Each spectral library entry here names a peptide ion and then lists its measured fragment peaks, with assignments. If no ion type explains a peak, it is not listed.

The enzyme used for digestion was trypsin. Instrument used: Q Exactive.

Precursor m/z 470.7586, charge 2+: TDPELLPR
158.0919 4 y1-NH3
175.1189 26 y1
185.0914 2 DP-CO internal
189.0869 21 a2
199.0715 2 b2-H2O
199.1076 47 PE-CO internal
213.0869 2 DP internal
215.1386 6 EL-CO internal
217.0813 18 b2
227.1024 47 PE internal
243.1342 5 EL internal
255.1449 31 y2-NH3
272.1713 31 y2
314.1935 2 y5++
340.1865 22 PEL internal
353.7147 2 y6-H2O++
362.7212 23 y6++
368.2291 4 y3-NH3
385.2555 25 y3
453.2707 4 PELL internal
498.3393 100 y4
609.3712 11 y5-H2O
627.3821 81 y5
724.4344 58 y6
Confidence in the match: 99%

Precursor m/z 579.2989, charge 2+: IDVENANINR
175.1189 38 y1
186.0883 23 NA internal
201.1235 62 a2
215.1038 22 DV internal
229.1180 100 b2
272.1346 33 y2-NH3
516.2864 50 y4
701.3677 81 y6
830.4164 79 y7
929.4781 62 y8
1044.5040 56 y9
Confidence in the match: 99%

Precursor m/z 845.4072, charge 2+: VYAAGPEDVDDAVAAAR
127.0869 11 GP-CO internal
136.0757 78 Y immonium
155.0815 17 GP internal
171.1128 9 AV internal
175.1191 26 y1
199.1078 19 PE-CO internal
200.1030 8 AAG internal
226.1184 9 AGP internal
227.1024 24 PE internal
235.1438 86 a2
246.1563 12 y2
263.1389 100 b2
284.1234 14 GPE internal
306.1445 10 YAA internal
317.1923 14 y3
334.1762 64 b3
342.1300 24 PED internal
363.1649 7 YAAG internal
388.2310 28 y4
399.1495 13 GPED internal
487.2973 17 y5
556.2241 7 PEDVD internal
558.3362 69 y6
614.7914 19 y12++
673.3633 54 y7
788.3896 64 y8
887.4585 48 y9
1002.4849 43 y10
1113.5200 8 y11-H2O
1131.5255 17 y11
1228.5824 49 y12
1285.6027 49 y13
1356.6395 20 y14
1427.6716 11 y15
Confidence in the match: 99%

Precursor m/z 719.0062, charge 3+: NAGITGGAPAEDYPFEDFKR
120.0810 17 F immonium
136.0758 27 Y immonium
141.0658 12 TG-H2O internal
141.1022 14 AP-CO internal
143.1177 10 GI-CO internal
158.0925 29 a2
159.0763 9 TG internal
169.0611 20 b2-NH3
169.0971 21 AP internal
171.1127 7 GI internal
175.1191 21 y1
186.0874 100 b2
187.1443 7 IT-CO internal
197.1285 6 IT-H2O internal
215.1389 10 IT internal
216.0980 28 TGG internal
217.1344 5 y3-NH3++
226.0820 11 b3-NH3
226.1188 6 GAP internal
240.1340 5 APA internal
243.1089 56 b3
245.0754 5 ED internal
272.1601 4 GIT internal
287.1347 8 TGGA internal
298.1399 17 PAE internal
328.1978 7 a4
356.1941 6 b4
413.1665 34 PAED internal
450.2833 22 y3
469.7405 7 y7++
565.3103 12 y4
576.2287 6 PAEDY internal
694.3517 8 y5
757.3463 12 y12++
841.4189 11 y6
938.4733 64 y7
1101.5365 28 y8
1216.5625 12 y9
1345.6057 7 y10
1416.6393 6 y11
1513.6959 13 y12
Confidence in the match: 99%